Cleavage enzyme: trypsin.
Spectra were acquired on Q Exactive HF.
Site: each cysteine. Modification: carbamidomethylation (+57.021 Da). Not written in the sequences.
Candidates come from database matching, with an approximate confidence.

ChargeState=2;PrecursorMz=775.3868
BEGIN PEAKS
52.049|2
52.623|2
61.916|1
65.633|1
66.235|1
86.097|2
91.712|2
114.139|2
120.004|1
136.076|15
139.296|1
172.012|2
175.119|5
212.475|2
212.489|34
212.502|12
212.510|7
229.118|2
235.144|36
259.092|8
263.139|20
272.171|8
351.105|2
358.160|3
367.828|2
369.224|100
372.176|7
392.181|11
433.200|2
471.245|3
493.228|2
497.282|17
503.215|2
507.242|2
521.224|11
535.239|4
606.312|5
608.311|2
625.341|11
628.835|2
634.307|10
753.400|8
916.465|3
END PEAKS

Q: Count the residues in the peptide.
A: The peptide has 12 residues.

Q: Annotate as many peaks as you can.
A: 175.119 = y1, 272.171 = y2, 369.224 = y3, 497.282 = y4, 625.341 = y5, 753.400 = y6, 916.465 = y7, 263.139 = b2, 392.181 = b3, 521.224 = b4, 634.307 = b5, 608.311 = y5-NH3, 503.215 = b4-H2O, 235.144 = a2, 493.228 = a4, 606.312 = a5, 229.118 = internal-VE, 259.092 = internal-EE, 358.160 = internal-VEE, 372.176 = internal-EEL, 471.245 = internal-VEEL, 535.239 = internal-EELY, 86.097 = imm. L/I, 136.076 = imm. Y

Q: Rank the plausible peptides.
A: YVEELYQQQPPR
Reliability: 99%
Close rivals: n/a

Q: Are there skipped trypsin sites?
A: There are none.

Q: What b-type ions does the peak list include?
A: b2, b3, b4 and b5.

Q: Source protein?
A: Multifunctional fusion protein (CNAG_05602, J9W469), residues 158 to 169.

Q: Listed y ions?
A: y1, y2, y3, y4, y5, y6 and y7.